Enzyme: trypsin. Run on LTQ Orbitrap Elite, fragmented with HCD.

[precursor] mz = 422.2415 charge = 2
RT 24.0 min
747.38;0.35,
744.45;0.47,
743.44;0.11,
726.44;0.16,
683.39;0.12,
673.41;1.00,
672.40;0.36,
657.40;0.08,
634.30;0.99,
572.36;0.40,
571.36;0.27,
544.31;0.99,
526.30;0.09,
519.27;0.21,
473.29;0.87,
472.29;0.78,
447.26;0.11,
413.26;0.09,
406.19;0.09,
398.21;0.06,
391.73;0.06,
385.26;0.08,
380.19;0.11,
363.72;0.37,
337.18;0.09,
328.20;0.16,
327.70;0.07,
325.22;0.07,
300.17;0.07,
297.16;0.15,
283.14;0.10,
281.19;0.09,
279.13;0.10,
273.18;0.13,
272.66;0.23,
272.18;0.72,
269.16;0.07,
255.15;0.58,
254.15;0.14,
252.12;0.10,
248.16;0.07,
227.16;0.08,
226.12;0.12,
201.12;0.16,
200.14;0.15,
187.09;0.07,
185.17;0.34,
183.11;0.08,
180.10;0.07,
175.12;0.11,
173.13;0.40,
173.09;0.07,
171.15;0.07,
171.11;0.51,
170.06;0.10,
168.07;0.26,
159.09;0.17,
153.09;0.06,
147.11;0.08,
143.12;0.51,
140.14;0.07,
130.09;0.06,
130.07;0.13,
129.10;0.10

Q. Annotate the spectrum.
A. y1 147.11; y2 248.16; y5 447.26; y6 544.31; y6++ 272.66; y7 657.40; b2 300.17; y1-H2O 129.10; y1-NH3 130.09; y6-H2O 526.30; a2 272.18; immonium W 159.09

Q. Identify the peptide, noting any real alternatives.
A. WLPGAATK (0.99)

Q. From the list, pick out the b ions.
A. b2.